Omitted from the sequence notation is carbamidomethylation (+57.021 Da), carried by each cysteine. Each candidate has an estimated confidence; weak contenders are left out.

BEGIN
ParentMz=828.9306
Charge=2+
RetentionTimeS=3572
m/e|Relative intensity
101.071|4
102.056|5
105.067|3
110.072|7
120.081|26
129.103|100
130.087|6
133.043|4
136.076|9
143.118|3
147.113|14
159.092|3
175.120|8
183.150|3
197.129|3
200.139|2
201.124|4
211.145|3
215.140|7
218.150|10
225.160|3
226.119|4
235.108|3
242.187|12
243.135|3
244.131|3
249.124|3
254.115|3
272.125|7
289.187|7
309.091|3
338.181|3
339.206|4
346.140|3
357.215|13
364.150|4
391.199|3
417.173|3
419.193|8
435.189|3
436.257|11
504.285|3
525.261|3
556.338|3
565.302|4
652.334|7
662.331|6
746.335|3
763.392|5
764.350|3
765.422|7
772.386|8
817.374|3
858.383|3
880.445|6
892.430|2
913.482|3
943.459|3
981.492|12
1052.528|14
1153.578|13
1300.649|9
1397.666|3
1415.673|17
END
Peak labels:
imm(E)	102.056
imm(F)	120.081
y1-H2O	129.103
y1-NH3	130.087
y1	147.113
y2-H2O	200.139
y2-NH3	201.124
y2	218.150
b2-NH3	225.160
b2	242.187
internal KD	244.131
internal FT	249.124
y3	289.187
b3-H2O	339.206
internal DFT-H2O	346.140
b3	357.215
internal DFT	364.150
internal KDF	391.199
internal EFAA	419.193
internal DFTA	435.189
y4	436.257
b4	504.285
y5	565.302
y6	652.334
y14-H2O^2	763.392
y7	765.422
y14^2	772.386
y8	880.445
y9	981.492
y10	1052.528
y11	1153.578
y12	1300.649
y13-H2O	1397.666
y13	1415.673
Best candidate: LKDFTATDLSEFAAK
ID confidence: 99%
Competing matches: none in contention
Modifications: none
Theoretical neutral mass: 1655.8407 Da
Mass error: +3.6 ppm
Protein match: 3-ketoacyl-CoA thiolase, mitochondrial (ACAA2, P42765)
Taxon: Homo sapiens

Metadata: Sample origin: Homo sapiens. Sample conditions: material: liver tissue; method: LC-MS/MS, Q Exactive HF. Frag. method: HCD.